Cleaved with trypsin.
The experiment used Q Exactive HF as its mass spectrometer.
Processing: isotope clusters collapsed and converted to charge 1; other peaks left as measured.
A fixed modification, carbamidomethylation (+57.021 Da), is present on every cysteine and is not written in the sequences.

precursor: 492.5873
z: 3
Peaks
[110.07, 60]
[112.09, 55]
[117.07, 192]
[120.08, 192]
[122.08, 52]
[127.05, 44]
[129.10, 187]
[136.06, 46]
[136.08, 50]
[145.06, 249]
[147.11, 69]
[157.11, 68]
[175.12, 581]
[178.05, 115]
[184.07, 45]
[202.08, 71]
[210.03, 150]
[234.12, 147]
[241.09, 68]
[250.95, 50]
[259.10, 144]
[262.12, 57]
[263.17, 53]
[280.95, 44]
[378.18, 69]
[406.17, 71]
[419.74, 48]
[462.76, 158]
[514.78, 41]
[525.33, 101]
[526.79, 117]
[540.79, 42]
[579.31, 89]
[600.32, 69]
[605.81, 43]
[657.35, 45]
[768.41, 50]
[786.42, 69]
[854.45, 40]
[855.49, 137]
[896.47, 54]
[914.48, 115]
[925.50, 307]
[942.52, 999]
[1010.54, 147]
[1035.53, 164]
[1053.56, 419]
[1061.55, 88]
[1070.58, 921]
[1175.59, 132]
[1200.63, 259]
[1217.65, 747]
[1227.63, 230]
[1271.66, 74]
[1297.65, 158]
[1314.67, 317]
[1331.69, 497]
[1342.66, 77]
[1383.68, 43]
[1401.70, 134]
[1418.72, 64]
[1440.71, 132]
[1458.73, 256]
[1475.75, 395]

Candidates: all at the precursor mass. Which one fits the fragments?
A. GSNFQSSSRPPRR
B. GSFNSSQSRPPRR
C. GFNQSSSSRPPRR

Result: A, GSNFQSSSRPPRR. The b and y ion matches total 12 for A, 8 for B and 8 for C.

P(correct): 0.99
Peaks accounted for: {"y8": 942.52, "y9": 1070.58, "y10": 1217.65, "y1": 175.12, "y11": 1331.69, "y9-NH3": 1053.56, "p": 1475.75, "y11-NH3": 1314.67, "y8-NH3": 925.50, "y10-NH3": 1200.63, "b2": 145.06, "a2": 117.07, "Imm-F": 120.08, "y8-H2O^2+": 462.76, "NF-CO internal": 234.12, "b3": 259.10, "y7": 855.49, "y12-NH3": 1401.70, "y9-H2O^2+": 526.79, "y4": 525.33, "SN internal": 202.08, "b4": 406.17, "a4": 378.18, "y10-H2O^2+": 600.32, "b3-H2O": 241.09, "y1-H2O": 157.11, "y12": 1418.72, "NF internal": 262.12, "Imm-R-NH3": 112.09, "y4^2+": 263.17, "y7-NH3^2+": 419.74, "y11-H2O^2+": 657.35, "SN-H2O internal": 184.07, "b2-H2O": 127.05}